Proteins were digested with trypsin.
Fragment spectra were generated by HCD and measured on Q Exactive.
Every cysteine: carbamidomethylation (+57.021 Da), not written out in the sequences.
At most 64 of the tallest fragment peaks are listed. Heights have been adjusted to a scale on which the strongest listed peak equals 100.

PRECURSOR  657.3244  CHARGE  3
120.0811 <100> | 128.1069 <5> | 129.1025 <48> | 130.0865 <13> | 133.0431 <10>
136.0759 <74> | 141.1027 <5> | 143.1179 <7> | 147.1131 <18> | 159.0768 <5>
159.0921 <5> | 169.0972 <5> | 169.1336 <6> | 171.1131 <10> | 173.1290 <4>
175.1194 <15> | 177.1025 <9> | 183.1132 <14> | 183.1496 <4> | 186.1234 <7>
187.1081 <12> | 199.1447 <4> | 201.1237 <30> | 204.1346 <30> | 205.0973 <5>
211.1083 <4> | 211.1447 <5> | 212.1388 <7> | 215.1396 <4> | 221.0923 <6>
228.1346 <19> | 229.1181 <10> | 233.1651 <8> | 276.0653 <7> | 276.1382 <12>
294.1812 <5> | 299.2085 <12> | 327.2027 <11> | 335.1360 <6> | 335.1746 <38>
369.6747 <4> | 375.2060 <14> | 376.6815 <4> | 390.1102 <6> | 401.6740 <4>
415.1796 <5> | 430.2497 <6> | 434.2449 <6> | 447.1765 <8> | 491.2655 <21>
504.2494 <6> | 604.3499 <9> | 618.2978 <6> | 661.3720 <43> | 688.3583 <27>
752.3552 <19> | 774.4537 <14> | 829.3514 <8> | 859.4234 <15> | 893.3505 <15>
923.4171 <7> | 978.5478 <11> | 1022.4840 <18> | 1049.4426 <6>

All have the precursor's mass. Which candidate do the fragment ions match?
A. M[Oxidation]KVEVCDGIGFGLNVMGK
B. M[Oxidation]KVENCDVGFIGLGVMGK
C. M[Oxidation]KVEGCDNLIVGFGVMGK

Chosen: B (M[Oxidation]KVENCDVGFIGLGVMGK). b and y ions matched to peaks: 8 for A, 16 for B and 8 for C.

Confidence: secure, 99%
Peaks accounted for: imm. F (120.0811); y1-H2O (129.1025); y1-NH3 (130.0865); imm. C(cam) (133.0431); internal-IG-CO (143.1179); y1 (147.1131); internal-IG (171.1131); internal-GF-CO (177.1025); y2-H2O (186.1234); y2-NH3 (187.1081); internal-VE-CO (201.1237); y2 (204.1346); internal-GF (205.0973); internal-VE-H2O (211.1083); b2-CH4SO (212.1388); internal-GLG (228.1346); internal-VE (229.1181); internal-CD (276.0653); b2 (276.1382); internal-GLGV (327.2027); y3 (335.1746); b3 (375.2060); internal-NCD (390.1102); y4 (434.2449); b7 2+ (447.1765); y5 (491.2655); b4 (504.2494); y6 (604.3499); b5 (618.2978); y7 (661.3720); y8 (774.4537); b7-CH4SO (829.3514); b7 (893.3505); y10 (978.5478); b9 (1049.4426)